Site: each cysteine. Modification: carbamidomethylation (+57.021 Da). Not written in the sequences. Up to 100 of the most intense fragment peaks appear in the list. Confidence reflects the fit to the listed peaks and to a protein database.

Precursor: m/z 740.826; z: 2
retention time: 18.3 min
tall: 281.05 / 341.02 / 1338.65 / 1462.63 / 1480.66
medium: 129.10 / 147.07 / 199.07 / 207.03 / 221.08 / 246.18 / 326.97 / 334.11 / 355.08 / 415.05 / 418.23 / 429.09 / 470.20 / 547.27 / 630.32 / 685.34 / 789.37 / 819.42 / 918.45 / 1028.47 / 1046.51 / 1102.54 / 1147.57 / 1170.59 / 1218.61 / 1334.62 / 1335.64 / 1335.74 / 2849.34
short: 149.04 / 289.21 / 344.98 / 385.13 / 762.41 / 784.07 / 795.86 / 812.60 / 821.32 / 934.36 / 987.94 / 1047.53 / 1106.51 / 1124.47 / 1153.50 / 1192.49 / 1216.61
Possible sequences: {"M(ox)DATQEEIEEAAK": "almost certain, 99%"}
Elemental formula: C59H97N15O27S | Monoisotopic mass: 1479.6399 Da | Explained intensity: 36% | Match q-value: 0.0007 | Measured neutral mass: 1479.637 Da | Residues the ladder does not order: M1-D2, A11-K13
Explained peaks: [(129.10, "y1-H2O"), (199.07, "b2-CH4SO"), (334.11, "b3"), (418.23, "y4"), (547.27, "y5"), (789.37, "y7"), (821.32, "b7"), (918.45, "y8"), (934.36, "b8"), (1028.47, "y9-H2O"), (1046.51, "y9"), (1147.57, "y10"), (1192.49, "b10"), (1218.61, "y11"), (1480.66, "parent")]

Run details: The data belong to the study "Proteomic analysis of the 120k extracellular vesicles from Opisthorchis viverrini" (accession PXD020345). Organism(s): Opisthorchis viverrini. Enzymatic digestion was performed using trypsin. These spectra were measured on TripleTOF 6600.